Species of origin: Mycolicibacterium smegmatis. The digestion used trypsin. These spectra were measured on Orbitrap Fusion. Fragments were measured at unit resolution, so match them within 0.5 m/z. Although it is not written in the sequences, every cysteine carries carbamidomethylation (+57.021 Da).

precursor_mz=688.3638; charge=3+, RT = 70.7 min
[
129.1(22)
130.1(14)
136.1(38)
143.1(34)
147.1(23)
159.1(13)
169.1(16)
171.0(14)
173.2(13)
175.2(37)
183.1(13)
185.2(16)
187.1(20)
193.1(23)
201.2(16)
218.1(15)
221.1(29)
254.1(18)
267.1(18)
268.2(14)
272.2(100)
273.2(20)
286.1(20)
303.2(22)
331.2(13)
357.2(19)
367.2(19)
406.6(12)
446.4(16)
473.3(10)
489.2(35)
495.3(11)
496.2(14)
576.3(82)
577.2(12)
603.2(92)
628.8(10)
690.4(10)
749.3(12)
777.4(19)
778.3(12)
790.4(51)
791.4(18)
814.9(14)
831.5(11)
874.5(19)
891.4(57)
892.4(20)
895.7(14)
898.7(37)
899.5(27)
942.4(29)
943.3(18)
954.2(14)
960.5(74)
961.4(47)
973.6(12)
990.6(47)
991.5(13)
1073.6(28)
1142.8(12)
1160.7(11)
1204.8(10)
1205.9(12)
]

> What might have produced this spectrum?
{"AAEKYDVNVIGLTLSGEQR": "98%"}

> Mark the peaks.
175.2: y1, 303.2: y2, 489.2: y4, 576.3: y5, 790.4: y7, 960.5: y9, 1073.6: y10, 143.1: b2, 272.2: b3, 777.4: b7, 891.4: b8, 446.4: b8++, 990.6: b9, 1160.7: b11, 286.1: y2-NH3, 254.1: b3-H2O, 136.1: immonium Y, 577.2: y5 13C, 778.3: b7 13C, 791.4: y7 13C, 892.4: b8 13C, 961.4: y9 13C, 991.5: b9 13C

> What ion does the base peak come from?
You are looking at b3 at m/z 272.2, which corresponds to the first 3 residues (AAE), charge 1+.

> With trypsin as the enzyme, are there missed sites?
The peptide has 1, after K4.